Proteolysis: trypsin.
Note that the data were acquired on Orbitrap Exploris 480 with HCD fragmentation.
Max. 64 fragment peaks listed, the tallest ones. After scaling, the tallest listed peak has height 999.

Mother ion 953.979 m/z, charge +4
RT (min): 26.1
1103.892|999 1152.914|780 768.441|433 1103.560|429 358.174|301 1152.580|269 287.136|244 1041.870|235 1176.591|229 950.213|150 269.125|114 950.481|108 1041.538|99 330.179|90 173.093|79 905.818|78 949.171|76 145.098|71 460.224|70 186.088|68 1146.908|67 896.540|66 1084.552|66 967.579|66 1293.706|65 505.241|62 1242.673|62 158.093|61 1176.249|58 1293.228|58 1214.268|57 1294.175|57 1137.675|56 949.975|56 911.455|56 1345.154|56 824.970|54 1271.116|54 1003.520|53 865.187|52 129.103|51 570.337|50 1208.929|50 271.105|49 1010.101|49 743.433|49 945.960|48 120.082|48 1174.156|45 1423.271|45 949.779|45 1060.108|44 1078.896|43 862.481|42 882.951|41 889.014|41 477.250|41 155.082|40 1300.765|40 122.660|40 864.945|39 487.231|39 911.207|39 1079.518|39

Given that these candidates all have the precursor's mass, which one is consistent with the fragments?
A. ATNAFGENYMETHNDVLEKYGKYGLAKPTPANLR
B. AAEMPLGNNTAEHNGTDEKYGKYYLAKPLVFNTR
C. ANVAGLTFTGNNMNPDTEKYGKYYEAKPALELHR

It is A, ATNAFGENYMETHNDVLEKYGKYGLAKPTPANLR.

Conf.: 0.99
What each peak is: imm F 120.08, a2 145.10, b2-H2O 155.08, y1-NH3 158.09, b2 173.09, internal NA 186.09, b3-H2O 269.13, b3 287.14, a4 330.18, b4 358.17, a5 477.25, b5-H2O 487.23, b5 505.24, y5 570.34, y14++ 743.43, y7 768.44, y15++ 824.97, y23+++ 862.48, y16++ 889.01, y8 896.54, y25+++ 949.17, y9 967.58, y26+++ 1003.52, y27+++ 1041.54, y27+++ isotope 1041.87, y28+++ 1084.55, y29+++ 1103.56, y29+++ isotope 1103.89, y11 1137.68, y30+++ 1152.58, y30+++ isotope 1152.91, y21++ 1174.16, y31+++ 1176.25, y31+++ isotope 1176.59, y32+++ 1214.27, y22++ 1242.67, y23++ 1293.23, y12 1300.77, y25++ 1423.27